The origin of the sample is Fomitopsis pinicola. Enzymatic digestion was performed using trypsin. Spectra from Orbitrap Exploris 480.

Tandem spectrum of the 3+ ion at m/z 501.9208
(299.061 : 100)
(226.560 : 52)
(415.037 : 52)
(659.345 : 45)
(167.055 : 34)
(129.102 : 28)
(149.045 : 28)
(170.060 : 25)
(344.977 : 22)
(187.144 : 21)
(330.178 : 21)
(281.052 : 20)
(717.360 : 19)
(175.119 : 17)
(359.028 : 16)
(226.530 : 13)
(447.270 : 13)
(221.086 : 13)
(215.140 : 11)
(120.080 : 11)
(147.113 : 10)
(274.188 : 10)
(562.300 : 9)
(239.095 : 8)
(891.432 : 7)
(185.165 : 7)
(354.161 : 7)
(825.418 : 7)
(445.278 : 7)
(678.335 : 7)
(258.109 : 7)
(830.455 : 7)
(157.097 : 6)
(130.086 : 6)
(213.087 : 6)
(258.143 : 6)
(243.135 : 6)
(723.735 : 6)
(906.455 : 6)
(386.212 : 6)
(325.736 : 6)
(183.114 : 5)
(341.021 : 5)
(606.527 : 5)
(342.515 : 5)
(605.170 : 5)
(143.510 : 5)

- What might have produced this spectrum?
  QEIEITMPDGSKR, probability 0.99

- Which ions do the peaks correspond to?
  175.119 (y1); 447.270 (y4); 562.300 (y5); 659.345 (y6); 330.178 (y6++); 891.432 (y8); 258.109 (b2); 354.161 (b3-NH3)

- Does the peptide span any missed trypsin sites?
  1 (after K12).

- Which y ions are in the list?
  y1, y4, y5, y6 and y8.

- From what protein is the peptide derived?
  Probable threonine--tRNA ligase, cytoplasmic (DAEQUDRAFT_733762, A0A165KRL3, Daedalea quercina), residues 78 to 90; number of other genes with the same peptide: 1.

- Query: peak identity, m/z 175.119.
  The ion observed at m/z 175.119 is y1. It represents the last residue (R), charge 1+.